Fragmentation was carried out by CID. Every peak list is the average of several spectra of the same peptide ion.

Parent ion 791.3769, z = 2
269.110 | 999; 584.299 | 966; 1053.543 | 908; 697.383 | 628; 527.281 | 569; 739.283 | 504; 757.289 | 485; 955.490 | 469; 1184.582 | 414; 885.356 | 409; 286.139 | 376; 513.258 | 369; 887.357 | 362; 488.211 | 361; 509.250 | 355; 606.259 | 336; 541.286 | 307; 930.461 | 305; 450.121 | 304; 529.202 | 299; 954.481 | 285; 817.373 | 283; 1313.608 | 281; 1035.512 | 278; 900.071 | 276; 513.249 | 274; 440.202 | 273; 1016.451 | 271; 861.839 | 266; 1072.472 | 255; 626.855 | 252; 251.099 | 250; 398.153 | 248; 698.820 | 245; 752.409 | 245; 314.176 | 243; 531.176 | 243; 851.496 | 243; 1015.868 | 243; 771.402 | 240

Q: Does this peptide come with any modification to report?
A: No modification to report.

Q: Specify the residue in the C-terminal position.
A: The residue is tyrosine (Y).

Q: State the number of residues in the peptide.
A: It has 15 residues.

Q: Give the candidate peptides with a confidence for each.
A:
* LGDVGAAIQEVMESY	near certain

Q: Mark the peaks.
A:
y2-H2O 251.099
y2 269.110
b3 286.139
y3 398.153
internal-QEVM 488.211
b6 513.258
y4 529.202
b7 584.299
b8 697.383
y6-H2O 739.283
y6 757.289
y7 885.356
b10 954.481
b11-H2O 1035.512
b11 1053.543
b12 1184.582
b13 1313.608

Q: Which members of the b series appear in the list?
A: b3, b6, b7, b8, b10, b11, b12 and b13.

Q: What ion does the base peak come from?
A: The signal at m/z 269.110 is annotated y2: the last 2 residues (SY), charge 1+.

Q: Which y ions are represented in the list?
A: y2, y3, y4, y6 and y7.